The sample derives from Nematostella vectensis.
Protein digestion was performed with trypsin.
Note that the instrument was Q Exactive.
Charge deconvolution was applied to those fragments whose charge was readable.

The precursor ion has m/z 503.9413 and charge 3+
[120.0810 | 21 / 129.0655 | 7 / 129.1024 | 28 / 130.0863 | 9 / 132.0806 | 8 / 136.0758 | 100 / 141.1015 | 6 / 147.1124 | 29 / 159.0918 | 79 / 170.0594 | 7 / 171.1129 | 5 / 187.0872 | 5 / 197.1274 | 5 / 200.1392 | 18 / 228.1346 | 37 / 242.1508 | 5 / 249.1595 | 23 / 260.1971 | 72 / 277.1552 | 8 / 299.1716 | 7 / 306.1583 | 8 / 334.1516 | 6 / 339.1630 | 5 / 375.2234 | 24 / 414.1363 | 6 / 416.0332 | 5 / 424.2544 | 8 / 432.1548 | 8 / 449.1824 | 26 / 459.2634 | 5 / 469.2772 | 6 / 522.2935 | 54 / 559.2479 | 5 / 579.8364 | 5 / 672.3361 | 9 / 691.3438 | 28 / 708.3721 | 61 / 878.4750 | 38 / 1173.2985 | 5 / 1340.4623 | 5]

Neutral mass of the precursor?
1508.802 Da, found by subtracting 1.00728 from the m/z and multiplying the difference by 3.

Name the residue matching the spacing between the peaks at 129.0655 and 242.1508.
Taking the difference yields 113.0853, in agreement with leucine or isoleucine (L/I), residue mass 113.0841.

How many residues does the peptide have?
A total of 13 residues.

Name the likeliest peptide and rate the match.
#1 GALNLYGLWFDIK 99%

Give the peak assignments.
147.1124 is y(1) | 260.1971 is y(2) | 375.2234 is y(3) | 522.2935 is y(4) | 708.3721 is y(5) | 878.4750 is y(7) | 129.0655 is b(2) | 242.1508 is b(3) | 469.2772 is b(5) | 129.1024 is y(1)-H2O | 130.0863 is y(1)-NH3 | 691.3438 is y(5)-NH3 | 339.1630 is b(4)-NH3 | 672.3361 is b(7)-NH3 | 171.1129 is int GL | 200.1392 is int LN-CO | 228.1346 is int LN | 249.1595 is int LY-CO | 277.1552 is int LY | 299.1716 is int ALN | 449.1824 is int WFD | 120.0810 is imm. F | 136.0758 is imm. Y | 159.0918 is imm. W

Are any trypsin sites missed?
Count: 0.